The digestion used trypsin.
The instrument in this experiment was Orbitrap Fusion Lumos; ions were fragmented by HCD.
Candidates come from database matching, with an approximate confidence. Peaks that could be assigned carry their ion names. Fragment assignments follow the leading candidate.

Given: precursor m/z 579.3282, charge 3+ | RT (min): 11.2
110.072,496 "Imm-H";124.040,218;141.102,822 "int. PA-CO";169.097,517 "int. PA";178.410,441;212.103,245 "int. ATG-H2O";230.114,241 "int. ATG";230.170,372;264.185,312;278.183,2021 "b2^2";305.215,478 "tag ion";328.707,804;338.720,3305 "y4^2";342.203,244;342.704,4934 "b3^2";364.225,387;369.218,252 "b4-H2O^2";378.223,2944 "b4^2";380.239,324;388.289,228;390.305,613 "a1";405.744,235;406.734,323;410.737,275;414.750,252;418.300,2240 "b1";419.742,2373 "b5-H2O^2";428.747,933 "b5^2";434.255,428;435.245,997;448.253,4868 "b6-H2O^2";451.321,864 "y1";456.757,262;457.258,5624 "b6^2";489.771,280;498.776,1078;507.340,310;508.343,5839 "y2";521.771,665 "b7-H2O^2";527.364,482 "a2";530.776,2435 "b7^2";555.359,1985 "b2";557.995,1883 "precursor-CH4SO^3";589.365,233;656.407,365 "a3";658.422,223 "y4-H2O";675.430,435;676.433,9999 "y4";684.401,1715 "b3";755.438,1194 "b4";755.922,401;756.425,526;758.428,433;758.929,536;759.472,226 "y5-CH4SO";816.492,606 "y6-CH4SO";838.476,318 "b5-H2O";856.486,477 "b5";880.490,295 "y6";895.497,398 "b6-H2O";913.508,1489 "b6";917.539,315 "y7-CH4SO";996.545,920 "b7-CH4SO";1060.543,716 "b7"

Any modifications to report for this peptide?
Yes, the peptide is modified: a TMTpro tag on the N-terminus, oxidation on M7 and a TMTpro tag on K11.

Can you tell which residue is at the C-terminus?
K (lysine).

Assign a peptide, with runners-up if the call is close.
1. [+304.2071]-IHEATGM[+15.9949]PAGK[+304.2071] (prob. 99%)

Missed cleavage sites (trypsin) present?
No.

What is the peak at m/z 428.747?
The ion b5^2 accounts for m/z 428.747: the first 5 residues (IHEAT), charge 2+.